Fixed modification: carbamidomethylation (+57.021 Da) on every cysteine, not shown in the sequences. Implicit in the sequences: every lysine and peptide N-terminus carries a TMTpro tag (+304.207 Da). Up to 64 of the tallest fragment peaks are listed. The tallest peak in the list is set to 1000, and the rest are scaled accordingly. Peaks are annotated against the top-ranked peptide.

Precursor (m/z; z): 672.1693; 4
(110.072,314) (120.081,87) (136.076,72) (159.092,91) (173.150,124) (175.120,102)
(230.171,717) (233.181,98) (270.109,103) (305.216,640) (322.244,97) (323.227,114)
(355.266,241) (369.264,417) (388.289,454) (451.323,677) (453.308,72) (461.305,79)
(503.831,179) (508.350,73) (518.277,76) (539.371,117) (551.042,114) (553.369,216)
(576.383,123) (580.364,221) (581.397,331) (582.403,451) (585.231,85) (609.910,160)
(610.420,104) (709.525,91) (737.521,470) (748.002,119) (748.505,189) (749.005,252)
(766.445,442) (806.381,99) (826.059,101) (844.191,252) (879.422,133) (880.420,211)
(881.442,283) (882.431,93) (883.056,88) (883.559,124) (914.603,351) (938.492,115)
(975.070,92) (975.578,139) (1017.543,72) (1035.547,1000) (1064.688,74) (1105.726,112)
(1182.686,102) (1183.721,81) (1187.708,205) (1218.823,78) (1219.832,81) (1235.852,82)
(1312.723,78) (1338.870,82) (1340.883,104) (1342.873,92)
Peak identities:
  451.323 y1
  580.364 y2
  766.445 y3
  938.492 y5
  1035.547 y6
  518.277 y6²⁺
  975.070 y12²⁺
  737.521 b1
  369.264 b1²⁺
  453.308 b3²⁺
  503.831 b4²⁺
  1105.726 b5
  553.369 b5²⁺
  1218.823 b6
  609.910 b6²⁺
  826.059 b7²⁺
  551.042 b7³⁺
  1017.543 y6-H2O
  709.525 a1
  270.109 int(PGD)
  585.231 int(PGDWE)
  914.603 int(PATVLK)
  159.092 imm W
  305.216 cleaved tag
  975.578 y12²⁺ iso1
  1219.832 b6 iso1
Likeliest peptide: KPATVLKPGDWEK
Confidence in the match: 0.99
Modified residues: only the fixed ones; Molecular formula: C100[13C]28H209N21[15N]8O31; Theoretical neutral mass: 2684.6371 Da; Error: +4.1 ppm; Share of listed intensity explained: 49%; Protein match: 5'-3' exoribonuclease 2 (Xrn2, Q9DBR1); Location: 776-788; Protein's organism: Mus musculus; Neutral mass: 2684.648 Da; Order taken from the database: P2-A3, G9-D10

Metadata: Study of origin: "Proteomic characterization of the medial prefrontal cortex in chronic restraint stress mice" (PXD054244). Sample from Mus musculus. Sample details: material: medial prefrontal cortex. Peptides were generated by digestion with trypsin. Measurements were performed with Orbitrap Fusion Lumos as the instrument.